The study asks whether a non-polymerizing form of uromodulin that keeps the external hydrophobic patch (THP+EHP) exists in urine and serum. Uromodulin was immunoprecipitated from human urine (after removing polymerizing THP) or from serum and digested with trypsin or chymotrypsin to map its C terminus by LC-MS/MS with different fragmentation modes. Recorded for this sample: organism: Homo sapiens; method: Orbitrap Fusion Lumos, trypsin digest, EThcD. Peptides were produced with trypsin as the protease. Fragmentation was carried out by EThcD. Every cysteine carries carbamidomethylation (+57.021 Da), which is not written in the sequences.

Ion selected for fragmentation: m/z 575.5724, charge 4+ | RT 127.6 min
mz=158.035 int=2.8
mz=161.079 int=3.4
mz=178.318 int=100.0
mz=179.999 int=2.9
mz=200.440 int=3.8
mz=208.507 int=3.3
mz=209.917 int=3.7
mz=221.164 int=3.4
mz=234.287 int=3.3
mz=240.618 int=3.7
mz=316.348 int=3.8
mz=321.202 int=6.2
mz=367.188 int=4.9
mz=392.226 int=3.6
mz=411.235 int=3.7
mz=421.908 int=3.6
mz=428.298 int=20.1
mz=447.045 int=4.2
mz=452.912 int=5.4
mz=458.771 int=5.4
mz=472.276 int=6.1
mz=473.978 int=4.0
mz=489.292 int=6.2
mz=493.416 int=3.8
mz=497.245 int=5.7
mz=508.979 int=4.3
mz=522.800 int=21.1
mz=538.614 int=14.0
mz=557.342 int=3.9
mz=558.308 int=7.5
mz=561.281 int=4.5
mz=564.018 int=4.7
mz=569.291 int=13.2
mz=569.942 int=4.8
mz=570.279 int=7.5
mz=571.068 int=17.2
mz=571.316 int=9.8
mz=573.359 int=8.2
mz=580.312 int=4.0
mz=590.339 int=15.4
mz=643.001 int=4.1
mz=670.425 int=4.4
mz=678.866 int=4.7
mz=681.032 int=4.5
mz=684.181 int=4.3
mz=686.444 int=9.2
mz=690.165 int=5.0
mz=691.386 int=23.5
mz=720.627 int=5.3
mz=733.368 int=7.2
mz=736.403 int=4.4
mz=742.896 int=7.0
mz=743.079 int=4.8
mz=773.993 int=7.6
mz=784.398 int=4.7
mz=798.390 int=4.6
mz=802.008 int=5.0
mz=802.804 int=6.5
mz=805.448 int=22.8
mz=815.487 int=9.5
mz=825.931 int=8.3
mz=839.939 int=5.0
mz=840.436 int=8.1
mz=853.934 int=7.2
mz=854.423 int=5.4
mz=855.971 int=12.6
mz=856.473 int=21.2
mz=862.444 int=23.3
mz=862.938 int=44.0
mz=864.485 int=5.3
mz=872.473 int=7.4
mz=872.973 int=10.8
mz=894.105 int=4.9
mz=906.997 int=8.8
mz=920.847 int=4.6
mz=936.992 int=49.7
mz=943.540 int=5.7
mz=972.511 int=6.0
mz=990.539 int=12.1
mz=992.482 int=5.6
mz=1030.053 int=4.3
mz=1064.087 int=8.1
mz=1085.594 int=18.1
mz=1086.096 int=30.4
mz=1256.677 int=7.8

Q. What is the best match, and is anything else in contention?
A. RFAPTTKPQDLTQEIEALLK - 0.99

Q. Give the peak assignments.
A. c2 321.20, z4 428.30, b12 3+ 452.91, c8 2+ 458.77, c4 489.29, y9 2+ 522.80, b14 3+ 538.61, z5 557.34, prec-H2O 4+ 571.07, prec-NH3 4+ 571.32, y5 573.36, c10 2+ 580.31, c5 590.34, b17 3+ 643.00, z6 670.43, b12 2+ 678.87, y6 686.44, c6 691.39, b13 2+ 742.90, z14 2+ 805.45, y7 815.49, z15 2+ 855.97, z15 2+ 13C 856.47, c15 2+ 872.47, c15 2+ 13C 872.97, c16 2+ 936.99, y8 943.54, c17 2+ 972.51, z18 2+ 990.54, c19 2+ 1085.59, c19 2+ 13C 1086.10, z11 1256.68